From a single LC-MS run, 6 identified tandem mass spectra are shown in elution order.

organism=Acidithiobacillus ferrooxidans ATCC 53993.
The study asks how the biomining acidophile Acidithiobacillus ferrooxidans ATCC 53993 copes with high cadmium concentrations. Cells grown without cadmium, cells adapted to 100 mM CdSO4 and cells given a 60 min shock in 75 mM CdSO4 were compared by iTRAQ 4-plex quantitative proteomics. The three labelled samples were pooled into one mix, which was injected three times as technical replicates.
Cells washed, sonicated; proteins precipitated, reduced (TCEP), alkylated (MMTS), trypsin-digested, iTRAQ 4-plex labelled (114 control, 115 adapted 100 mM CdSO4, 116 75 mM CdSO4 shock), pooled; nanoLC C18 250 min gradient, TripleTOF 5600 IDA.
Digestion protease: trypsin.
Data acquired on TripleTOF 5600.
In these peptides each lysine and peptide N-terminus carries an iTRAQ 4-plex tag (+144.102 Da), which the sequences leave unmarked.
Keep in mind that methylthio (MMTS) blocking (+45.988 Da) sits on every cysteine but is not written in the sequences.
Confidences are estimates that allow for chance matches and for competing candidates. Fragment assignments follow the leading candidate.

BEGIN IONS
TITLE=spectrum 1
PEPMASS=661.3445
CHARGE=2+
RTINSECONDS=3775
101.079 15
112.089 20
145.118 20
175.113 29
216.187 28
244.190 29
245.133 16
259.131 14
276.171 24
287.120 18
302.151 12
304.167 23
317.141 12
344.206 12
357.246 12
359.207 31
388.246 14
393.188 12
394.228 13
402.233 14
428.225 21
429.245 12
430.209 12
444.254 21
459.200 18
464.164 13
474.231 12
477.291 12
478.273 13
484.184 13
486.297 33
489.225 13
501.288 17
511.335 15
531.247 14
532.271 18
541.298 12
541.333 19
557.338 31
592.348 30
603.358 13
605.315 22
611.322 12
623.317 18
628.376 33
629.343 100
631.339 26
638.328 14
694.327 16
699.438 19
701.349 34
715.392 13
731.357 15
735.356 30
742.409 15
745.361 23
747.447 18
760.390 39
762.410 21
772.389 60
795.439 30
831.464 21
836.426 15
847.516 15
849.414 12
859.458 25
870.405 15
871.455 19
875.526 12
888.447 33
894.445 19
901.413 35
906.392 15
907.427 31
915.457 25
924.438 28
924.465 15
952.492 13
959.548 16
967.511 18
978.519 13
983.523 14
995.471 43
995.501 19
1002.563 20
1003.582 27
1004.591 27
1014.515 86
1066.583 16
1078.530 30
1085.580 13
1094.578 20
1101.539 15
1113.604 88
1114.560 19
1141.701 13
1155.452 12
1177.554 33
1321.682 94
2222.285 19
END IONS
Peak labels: y2 276.171; y6 694.327; y10 1078.530; b3 486.297; b4 557.338; b5 628.376; y3-CH4SO 359.207; y4-CH4SO 474.231; y10-NH3++ 531.247; a1 216.187; Imm-R-NH3 112.089
Candidates, best first:
1) VLEAAVGDM[+15.9949]TR, 90%
Modifications: oxidation on M9
Error: -6.4 ppm
Cleavages seen: 5 of 10
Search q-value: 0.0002
Species: Acidithiobacillus ferrooxidans

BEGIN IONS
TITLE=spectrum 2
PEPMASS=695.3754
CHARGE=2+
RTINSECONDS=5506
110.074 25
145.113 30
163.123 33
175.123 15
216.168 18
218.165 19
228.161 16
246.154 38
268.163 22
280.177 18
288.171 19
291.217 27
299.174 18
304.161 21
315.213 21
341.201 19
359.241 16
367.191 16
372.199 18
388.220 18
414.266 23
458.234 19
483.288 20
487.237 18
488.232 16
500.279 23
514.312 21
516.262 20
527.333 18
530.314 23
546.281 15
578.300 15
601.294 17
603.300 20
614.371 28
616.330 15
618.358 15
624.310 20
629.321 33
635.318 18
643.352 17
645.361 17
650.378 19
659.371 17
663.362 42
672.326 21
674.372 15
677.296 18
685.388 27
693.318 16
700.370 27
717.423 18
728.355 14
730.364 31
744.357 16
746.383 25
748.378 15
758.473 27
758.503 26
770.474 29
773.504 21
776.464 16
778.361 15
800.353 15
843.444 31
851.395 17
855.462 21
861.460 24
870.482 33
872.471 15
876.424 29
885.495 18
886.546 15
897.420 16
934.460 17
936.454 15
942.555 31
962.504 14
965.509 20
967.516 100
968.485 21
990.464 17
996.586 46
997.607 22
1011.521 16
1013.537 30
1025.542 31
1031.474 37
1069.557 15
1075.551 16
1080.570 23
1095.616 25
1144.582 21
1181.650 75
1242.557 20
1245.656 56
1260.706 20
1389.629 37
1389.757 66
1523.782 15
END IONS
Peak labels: y2 304.161; y4 546.281; y5 693.318; y8 934.460; y9++ 516.262; y10 1144.582; b1 246.154; b2 359.241; b4 527.333; y5-CH4SO 629.321; y9-CH4SO 967.516; a1 218.165
Candidates, best first:
1) TLPAVAM[+15.9949]LEER, 90%
Modifications: oxidation on M7
Error: -6.7 ppm
Cleavages seen: 7 of 10
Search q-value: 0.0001
Species: Acidithiobacillus ferrooxidans

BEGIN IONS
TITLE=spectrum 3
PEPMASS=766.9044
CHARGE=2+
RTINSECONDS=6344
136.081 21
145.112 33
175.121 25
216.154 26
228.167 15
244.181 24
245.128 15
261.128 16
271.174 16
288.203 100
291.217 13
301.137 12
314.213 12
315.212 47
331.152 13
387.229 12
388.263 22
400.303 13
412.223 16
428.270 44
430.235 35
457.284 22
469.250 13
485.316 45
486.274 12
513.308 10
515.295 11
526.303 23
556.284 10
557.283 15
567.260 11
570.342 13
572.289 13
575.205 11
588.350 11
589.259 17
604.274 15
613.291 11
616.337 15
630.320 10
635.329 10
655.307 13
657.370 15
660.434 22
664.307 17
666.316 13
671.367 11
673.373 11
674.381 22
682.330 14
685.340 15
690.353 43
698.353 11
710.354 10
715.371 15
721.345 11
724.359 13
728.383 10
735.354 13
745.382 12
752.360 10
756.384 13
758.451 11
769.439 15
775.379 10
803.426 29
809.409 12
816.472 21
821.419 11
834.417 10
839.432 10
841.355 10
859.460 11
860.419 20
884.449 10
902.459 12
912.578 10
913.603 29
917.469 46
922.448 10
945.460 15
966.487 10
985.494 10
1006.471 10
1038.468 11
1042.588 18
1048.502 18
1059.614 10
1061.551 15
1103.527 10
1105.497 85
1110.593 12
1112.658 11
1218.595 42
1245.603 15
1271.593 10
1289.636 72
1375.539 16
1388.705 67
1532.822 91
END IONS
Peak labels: y1 175.121; y2 288.203; y6 674.381; y7 803.426; y9 917.469; y10 1048.502; y12 1218.595; y13 1289.636; b1 244.181; b2 315.212; b4 485.316; b6 673.373; b8 859.460; b12 1245.603; y2-NH3 271.174; a3 400.303; precursor 1532.822
Candidates, best first:
1) VALGMGGESLADLR, 99%
Modifications: only the fixed ones
Error: -13.5 ppm
Cleavages seen: 9 of 13
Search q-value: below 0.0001

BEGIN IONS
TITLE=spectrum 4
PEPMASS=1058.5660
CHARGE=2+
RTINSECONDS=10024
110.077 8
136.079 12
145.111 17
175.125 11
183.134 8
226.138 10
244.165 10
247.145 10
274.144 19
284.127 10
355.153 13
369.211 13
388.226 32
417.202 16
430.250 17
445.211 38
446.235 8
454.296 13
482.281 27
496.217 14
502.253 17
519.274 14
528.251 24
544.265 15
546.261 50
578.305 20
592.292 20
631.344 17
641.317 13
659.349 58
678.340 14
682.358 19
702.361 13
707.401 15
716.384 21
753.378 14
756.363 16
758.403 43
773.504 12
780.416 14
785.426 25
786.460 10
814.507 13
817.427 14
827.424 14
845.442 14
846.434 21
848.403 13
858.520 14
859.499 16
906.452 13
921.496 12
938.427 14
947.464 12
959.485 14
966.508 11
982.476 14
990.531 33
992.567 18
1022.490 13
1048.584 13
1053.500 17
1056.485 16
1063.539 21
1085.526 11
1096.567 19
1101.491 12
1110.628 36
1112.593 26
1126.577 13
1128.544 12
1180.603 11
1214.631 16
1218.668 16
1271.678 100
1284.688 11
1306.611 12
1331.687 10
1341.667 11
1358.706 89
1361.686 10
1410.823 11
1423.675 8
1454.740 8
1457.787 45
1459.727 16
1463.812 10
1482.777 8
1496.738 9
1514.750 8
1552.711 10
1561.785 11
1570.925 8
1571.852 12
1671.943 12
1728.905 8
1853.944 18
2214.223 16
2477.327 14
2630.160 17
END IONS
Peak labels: y8 990.531; y11 1271.678; y12 1358.706; y13 1457.787; y15 1671.943; b1 274.144; b4 445.211; b5 546.261; b6 659.349; b7 758.403; b8 845.442; b5-H2O 528.251; b8-H2O 827.424; a6 631.344; int SPAI 369.211
Candidates, best first:
1) EGGGTLVSPAIILSEEIMR, 90%
Modifications: only the fixed ones
Error: -9.1 ppm
Cleavages seen: 7 of 18
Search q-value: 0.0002
Species: Acidithiobacillus ferrooxidans

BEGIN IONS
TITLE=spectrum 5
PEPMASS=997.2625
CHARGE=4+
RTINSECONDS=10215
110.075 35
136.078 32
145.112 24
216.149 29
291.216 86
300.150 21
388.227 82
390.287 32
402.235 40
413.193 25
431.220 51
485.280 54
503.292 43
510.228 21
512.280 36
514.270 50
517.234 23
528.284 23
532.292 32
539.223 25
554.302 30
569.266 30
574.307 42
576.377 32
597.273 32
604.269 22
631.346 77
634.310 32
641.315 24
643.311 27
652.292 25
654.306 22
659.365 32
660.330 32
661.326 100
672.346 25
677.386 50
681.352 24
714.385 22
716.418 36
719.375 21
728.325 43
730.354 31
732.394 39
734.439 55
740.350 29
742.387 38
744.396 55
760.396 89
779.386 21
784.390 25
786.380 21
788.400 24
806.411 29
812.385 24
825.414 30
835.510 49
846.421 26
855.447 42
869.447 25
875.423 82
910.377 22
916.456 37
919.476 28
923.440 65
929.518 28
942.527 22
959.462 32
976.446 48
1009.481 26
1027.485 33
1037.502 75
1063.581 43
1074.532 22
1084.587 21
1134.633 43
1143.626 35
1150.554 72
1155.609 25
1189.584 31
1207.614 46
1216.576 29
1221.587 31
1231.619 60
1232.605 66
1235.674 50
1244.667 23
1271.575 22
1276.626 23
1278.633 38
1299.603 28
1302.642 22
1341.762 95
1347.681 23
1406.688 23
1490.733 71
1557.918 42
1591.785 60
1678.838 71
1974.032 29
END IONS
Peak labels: y1 291.216; y2 390.287; y4 576.377; y6 734.439; y7 835.510; y10 1134.633; y11 1235.674; b4 532.292; b5 661.326; b6 760.396; b8 1037.502; b10 1207.614; b11 1278.633; b12 1406.688; b4-H2O 514.270; b5-H2O 643.311; b6-H2O 742.387; b10-H2O 1189.584; Imm-Y 136.078
Candidates, best first:
1) SQATEVYNLGAQSFVATSWDQPILTAEVTGTSVVK, 90%
Modifications: only the fixed ones
Error: -8.9 ppm
Cleavages seen: 14 of 34
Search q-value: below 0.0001
Species: Acidithiobacillus ferrooxidans

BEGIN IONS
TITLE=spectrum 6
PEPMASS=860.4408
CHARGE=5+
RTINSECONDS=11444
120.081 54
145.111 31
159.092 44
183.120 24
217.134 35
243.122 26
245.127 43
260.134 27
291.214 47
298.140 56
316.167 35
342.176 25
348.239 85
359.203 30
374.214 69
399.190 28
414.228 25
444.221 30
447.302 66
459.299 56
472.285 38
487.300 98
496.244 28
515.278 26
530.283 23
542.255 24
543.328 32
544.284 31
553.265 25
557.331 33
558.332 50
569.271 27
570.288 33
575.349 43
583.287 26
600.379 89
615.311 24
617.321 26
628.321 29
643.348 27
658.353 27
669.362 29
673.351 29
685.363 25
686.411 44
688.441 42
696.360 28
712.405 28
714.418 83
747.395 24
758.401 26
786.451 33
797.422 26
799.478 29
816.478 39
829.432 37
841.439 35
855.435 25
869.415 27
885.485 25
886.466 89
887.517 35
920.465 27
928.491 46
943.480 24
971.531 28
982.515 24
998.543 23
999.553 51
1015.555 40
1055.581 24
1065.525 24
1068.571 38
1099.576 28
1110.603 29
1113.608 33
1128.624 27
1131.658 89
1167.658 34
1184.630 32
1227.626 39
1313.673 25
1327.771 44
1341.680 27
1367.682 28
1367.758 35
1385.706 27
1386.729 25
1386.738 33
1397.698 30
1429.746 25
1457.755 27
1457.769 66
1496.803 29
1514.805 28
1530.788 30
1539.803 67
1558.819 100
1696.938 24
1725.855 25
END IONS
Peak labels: y6 569.271; y9 1068.571; y10 1167.658; y12 1367.758; y13 1496.803; y15 1696.938; y27+++ 971.531; b1 260.134; b2 359.203; b3 472.285; b4 543.328; b9 1184.630; b10++ 643.348; b11 1386.738; b12 1457.769; b13 1558.819; b16++ 928.491; y18-NH3++ 982.515; y19-H2O++ 1055.581; y24-NH3++ 1313.673; b11-NH3++ 685.363; b15-NH3++ 855.435; b26-NH3++ 1457.755; int PAE 298.140; int LMA 316.167; Imm-F 120.081; Imm-W 159.092
Candidates, best first:
1) DVLAWLRGETTATPAELMAFNGITVESIVNKIHGLDAG, 90%
Modifications: only the fixed ones
Error: -22.9 ppm
Cleavages seen: 16 of 37
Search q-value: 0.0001
Species: Acidithiobacillus ferrooxidans